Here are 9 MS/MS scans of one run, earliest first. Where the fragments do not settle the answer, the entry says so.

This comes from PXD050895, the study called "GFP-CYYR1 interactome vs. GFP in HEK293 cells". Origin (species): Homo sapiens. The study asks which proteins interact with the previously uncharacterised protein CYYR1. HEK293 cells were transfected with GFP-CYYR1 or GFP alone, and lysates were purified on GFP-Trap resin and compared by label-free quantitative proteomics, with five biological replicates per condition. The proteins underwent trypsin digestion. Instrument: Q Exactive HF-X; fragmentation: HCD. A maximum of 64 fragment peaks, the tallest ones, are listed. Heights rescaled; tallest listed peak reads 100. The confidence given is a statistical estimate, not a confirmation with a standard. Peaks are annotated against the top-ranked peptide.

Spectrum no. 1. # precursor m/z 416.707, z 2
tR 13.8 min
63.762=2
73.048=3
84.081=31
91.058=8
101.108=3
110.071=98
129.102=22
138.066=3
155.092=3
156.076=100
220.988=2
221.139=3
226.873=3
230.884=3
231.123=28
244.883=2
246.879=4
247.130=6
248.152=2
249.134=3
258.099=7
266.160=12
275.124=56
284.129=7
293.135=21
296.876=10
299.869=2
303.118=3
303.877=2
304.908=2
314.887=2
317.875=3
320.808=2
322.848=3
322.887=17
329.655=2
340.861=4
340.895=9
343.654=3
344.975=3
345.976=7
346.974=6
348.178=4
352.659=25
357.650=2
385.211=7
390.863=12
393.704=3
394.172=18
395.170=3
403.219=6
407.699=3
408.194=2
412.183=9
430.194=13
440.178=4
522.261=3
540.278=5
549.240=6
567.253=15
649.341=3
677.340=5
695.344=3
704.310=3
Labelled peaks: none
Proposed peptides: unassigned

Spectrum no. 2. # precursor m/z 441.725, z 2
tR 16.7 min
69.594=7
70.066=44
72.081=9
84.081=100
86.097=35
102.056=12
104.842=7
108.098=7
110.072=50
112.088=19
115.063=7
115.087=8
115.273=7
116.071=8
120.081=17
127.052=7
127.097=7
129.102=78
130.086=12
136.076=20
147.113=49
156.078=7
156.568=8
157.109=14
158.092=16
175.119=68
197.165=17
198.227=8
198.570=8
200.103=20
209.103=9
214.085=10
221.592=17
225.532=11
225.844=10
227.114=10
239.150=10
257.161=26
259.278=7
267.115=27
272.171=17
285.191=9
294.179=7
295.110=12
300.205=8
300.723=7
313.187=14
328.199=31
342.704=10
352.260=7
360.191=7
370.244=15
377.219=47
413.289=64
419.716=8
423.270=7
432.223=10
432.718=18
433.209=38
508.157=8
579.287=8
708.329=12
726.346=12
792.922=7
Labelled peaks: 175.12: y1+, 726.35: y6+, 432.22: b4+, 579.29: b5+, 708.33: b6+, 157.11: y1-H2O+, 158.09: y1-NH3+, 227.11: b2-NH3+, 432.72: prec-H2O++, 433.21: prec-NH3++, 102.06: immonium E, 112.09: immonium R-NH3, 120.08: immonium F
Proposed peptides: {"RSTSFER": 0.55}

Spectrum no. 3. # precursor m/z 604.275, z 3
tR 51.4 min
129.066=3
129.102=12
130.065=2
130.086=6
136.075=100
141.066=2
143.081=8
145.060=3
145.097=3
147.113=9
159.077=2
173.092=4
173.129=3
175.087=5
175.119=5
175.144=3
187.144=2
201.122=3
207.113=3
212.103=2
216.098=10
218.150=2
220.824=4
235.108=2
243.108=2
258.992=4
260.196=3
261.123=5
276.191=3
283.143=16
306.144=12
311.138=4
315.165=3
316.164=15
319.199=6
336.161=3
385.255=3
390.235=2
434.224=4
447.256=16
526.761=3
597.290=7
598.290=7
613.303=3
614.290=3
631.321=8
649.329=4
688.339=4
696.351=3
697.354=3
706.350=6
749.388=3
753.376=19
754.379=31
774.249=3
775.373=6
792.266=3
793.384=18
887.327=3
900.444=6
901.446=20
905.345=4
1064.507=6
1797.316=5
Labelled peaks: none
Proposed peptides: unidentified
Some peaks fit a peptide that may have been co-isolated: AAYFGVYDTAK, charge 2, m/z 603.30; its peaks: 143.08: b2+, 147.11: y1+, 218.15: y2+, 306.14: b3+, 319.20: y3+, 434.22: y4+, 597.29: y5+, 696.35: y6+, 753.38: y7+, 900.44: y8+

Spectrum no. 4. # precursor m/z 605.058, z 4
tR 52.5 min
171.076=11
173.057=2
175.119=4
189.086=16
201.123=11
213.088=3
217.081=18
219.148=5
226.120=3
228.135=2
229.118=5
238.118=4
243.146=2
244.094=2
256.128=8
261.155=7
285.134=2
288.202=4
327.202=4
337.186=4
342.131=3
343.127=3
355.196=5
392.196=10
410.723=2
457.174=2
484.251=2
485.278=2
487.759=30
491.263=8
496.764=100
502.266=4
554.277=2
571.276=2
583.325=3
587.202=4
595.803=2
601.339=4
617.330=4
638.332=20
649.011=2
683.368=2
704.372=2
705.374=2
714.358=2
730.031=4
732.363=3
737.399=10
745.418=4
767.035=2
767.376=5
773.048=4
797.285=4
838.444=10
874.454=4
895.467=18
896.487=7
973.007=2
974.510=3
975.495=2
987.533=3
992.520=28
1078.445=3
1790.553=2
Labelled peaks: none
Proposed peptides: unassigned
Some peaks fit a peptide that may have been co-isolated: TDPGTVFVMNK, charge 2, m/z 604.81; its peaks: 217.08: b2+, 261.16: y2+, 392.20: y3+, 491.26: y4+, 571.28: b6+, 638.33: y5+, 737.40: y6+, 838.44: y7+, 895.47: y8+, 992.52: y9+

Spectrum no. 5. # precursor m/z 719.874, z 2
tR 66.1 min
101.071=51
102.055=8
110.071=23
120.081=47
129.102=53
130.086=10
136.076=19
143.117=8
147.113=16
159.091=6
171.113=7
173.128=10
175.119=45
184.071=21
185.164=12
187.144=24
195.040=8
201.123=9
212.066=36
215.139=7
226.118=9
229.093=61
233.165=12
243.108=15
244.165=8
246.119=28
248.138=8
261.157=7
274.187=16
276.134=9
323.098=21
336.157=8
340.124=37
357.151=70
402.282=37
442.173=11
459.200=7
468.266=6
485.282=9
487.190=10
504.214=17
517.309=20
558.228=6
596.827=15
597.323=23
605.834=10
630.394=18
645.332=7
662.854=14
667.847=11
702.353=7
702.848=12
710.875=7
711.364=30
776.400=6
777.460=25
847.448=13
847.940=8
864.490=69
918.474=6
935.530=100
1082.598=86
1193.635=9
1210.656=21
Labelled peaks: none
Proposed peptides: unknown

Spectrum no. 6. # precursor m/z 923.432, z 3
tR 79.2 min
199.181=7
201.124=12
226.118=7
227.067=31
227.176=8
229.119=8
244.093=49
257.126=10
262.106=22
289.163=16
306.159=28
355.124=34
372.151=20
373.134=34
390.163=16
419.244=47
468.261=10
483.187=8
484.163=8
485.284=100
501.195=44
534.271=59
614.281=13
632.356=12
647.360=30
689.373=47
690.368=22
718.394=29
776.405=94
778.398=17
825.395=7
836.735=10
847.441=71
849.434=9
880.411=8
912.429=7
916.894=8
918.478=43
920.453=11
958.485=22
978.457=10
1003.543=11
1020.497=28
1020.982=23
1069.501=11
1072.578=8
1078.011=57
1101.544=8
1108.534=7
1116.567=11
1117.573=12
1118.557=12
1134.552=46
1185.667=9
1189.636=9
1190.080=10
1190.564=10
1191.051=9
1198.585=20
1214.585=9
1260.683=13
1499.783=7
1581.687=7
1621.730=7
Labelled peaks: none
Proposed peptides: not identified

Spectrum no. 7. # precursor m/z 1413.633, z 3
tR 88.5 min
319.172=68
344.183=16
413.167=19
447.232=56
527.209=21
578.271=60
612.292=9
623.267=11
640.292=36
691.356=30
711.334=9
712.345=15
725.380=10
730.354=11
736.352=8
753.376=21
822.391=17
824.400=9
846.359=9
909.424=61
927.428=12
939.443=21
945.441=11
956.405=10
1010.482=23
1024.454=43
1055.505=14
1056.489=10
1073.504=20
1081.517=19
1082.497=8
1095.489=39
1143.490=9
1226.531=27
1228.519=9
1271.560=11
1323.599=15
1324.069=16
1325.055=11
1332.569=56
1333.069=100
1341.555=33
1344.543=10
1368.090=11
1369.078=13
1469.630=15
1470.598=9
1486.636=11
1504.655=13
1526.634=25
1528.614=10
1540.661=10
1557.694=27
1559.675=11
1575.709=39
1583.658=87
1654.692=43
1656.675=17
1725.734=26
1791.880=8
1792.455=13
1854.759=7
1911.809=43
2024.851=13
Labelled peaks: none
Proposed peptides: unidentified

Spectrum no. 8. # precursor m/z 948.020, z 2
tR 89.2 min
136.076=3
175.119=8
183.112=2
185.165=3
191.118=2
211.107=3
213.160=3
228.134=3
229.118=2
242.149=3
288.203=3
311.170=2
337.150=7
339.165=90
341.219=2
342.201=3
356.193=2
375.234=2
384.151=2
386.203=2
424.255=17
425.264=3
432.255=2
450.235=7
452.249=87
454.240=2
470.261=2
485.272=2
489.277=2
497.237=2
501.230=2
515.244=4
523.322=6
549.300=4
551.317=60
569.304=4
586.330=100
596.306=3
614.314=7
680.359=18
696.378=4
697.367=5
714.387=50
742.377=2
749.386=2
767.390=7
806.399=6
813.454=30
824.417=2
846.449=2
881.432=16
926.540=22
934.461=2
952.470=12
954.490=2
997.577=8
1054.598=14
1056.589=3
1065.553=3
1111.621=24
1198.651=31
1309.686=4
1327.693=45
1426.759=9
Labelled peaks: none
Proposed peptides: none found

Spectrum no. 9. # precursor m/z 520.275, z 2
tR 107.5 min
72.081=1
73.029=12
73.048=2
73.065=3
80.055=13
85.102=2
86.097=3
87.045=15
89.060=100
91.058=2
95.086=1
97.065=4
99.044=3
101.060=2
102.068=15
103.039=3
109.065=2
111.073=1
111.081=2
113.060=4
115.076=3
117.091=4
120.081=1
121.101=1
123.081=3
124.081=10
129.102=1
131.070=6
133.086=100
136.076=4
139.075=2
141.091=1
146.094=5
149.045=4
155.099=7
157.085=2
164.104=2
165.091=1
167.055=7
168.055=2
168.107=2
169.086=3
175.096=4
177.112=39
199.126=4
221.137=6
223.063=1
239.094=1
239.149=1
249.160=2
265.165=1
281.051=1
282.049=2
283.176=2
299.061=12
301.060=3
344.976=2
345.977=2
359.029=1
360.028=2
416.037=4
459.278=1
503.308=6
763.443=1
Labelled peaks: none
Proposed peptides: no confident match